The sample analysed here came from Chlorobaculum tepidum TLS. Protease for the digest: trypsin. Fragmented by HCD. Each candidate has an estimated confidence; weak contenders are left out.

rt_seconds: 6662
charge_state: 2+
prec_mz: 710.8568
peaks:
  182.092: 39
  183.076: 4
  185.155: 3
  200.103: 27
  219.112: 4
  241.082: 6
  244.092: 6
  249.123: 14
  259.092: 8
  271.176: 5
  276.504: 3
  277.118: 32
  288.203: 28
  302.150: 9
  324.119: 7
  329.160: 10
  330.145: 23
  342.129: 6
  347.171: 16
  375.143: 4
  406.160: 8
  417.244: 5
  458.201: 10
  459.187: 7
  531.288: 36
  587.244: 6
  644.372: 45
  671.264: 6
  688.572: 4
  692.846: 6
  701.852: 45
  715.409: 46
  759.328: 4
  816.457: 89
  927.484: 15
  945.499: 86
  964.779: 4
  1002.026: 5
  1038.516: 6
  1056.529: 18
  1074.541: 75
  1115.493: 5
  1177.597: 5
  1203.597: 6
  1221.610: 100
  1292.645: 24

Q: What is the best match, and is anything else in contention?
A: QAFEETALNELR
Estimated confidence: 0.99

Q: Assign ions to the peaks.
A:
1221.610 y10
816.457 y7
945.499 y8
1074.541 y9
715.409 y6
701.852 p-H2O^2
644.372 y5
182.092 b2-H2O
531.288 y4
277.118 int FE
288.203 y2
200.103 b2
1292.645 y11
330.145 b3-NH3
1056.529 y9-H2O
347.171 b3
927.484 y8-H2O
249.123 int FE-CO
458.201 b4-H2O
329.160 b3-H2O
406.160 int FEE
259.092 int EE
459.187 b4-NH3
241.082 int EE-H2O
1203.597 y10-H2O
244.092 int NE
587.244 b5-H2O
1115.493 b10-H2O
417.244 y3
271.176 y2-NH3
183.076 b2-NH3
219.112 int AF
759.328 b7-H2O

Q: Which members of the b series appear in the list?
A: b2 and b3.

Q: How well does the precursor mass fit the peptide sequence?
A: Taking 710.8570 as the calculated m/z, the error equals -0.3 ppm.